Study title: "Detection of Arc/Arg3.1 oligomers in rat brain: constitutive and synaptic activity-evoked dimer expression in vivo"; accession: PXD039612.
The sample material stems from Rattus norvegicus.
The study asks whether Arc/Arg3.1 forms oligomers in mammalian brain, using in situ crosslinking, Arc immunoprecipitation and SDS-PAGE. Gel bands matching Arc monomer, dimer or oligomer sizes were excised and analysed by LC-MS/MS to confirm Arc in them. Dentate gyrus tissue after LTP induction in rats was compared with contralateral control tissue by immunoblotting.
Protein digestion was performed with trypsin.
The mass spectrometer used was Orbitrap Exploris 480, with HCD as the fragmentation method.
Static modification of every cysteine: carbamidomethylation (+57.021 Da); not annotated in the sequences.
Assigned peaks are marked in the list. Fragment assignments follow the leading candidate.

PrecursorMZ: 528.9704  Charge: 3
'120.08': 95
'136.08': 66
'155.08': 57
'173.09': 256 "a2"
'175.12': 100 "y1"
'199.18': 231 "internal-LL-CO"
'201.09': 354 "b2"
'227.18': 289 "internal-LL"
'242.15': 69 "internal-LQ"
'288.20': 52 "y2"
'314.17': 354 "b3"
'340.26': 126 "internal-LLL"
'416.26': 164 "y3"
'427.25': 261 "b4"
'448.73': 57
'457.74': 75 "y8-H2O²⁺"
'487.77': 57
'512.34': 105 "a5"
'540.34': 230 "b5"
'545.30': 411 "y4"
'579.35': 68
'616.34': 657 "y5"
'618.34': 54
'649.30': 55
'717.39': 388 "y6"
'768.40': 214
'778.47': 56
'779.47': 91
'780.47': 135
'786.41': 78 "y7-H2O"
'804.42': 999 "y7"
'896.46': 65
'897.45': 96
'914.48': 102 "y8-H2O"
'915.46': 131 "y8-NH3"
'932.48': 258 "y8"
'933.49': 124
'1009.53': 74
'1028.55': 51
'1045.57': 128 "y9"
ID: AELLLLQSTAEQLR, 99%
Calculated mass: 1583.8883 Da; Error: +0.7 ppm; Intensity explained: 80%; Bond coverage: 12 of 13; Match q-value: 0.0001; Protein match: Neuronal pentraxin receptor (Nptxr, O35764); Protein positions: 116-129; Species: Rattus norvegicus